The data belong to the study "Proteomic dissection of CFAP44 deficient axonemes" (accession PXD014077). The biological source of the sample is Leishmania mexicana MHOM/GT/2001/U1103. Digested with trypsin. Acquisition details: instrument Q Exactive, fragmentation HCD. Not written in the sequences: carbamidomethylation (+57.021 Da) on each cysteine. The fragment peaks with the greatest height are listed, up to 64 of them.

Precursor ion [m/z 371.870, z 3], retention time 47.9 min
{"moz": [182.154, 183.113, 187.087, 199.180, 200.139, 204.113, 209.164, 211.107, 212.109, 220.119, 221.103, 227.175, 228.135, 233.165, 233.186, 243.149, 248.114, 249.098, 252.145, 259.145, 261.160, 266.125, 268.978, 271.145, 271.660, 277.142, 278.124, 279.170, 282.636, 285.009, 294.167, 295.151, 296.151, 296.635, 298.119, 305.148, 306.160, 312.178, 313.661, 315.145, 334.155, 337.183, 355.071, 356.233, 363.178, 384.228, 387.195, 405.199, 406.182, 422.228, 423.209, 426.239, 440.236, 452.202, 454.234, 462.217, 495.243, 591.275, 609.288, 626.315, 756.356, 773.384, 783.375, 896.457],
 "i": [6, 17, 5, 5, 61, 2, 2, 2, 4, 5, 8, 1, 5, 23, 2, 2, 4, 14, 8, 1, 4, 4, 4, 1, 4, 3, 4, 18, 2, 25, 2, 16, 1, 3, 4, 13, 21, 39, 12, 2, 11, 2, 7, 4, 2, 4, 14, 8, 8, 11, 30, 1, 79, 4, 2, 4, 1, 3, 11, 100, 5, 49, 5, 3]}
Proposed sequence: NIIFWQHR, probability 0.99
Modified residues: none | Chemical formula: C53H76N16O11 | Calculated mass: 1112.5879 Da | Organism: Leishmania mexicana | Residues the ladder does not order: N1-I2, H7-R8
Fragment annotation: 199.180 int(II-CO) | 200.139 a2 | 211.107 b2-NH3 | 212.109 y3-NH3 2+ | 227.175 int(II) | 228.135 b2 | 233.165 int(IF-CO) | 261.160 int(IF) | 266.125 int(QH) | 294.167 y2-H2O | 295.151 y2-NH3 | 305.148 y4-NH3 2+ | 306.160 int(FW-CO) | 312.178 y2 | 313.661 y4 2+ | 315.145 int(WQ) | 334.155 int(FW) | 387.195 y5 2+ | 422.228 y3-H2O | 423.209 y3-NH3 | 440.236 y3 | 452.202 int(WQH) | 462.217 int(FWQ) | 609.288 y4-NH3 | 626.315 y4 | 756.356 y5-NH3 | 773.384 y5